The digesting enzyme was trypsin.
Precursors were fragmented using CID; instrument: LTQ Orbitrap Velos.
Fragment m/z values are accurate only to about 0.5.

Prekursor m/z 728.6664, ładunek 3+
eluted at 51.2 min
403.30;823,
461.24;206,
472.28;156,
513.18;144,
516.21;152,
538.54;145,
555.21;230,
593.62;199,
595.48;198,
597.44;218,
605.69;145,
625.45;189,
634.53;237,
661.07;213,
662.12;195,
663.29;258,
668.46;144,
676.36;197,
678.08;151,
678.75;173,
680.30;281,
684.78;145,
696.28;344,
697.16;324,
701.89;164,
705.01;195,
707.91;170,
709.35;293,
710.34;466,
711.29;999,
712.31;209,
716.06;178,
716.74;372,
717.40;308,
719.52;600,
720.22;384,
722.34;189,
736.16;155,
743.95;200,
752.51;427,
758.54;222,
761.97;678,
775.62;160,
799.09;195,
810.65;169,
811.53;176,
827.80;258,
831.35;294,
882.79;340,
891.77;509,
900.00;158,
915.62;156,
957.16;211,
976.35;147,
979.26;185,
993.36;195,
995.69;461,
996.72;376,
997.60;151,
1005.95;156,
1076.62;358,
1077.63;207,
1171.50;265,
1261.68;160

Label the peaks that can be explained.
y3 +NNR 403.30
y4 +I 516.21
y5 +F 663.29
y6 +M[Oxidation] 810.65
y8 +GQ 995.69
y17++ 900.00
b11 1076.62
b12++ +L 595.48
b17++ 891.77
b15-H2O++ 752.51
b17-H2O++ 882.79
b8 or y14-H2O++ 775.62
b11 13C 1077.63

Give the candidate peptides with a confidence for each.
QQEGSSASSVDLGQM[Oxidation]FINNR (prob. 99%)

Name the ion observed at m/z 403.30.
Peak m/z 403.30 -> y3: the last 3 residues (NNR), charge 1+.

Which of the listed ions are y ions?
y3, y4, y5, y6, y8 and y17.

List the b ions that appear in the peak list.
b11, b12 and b17.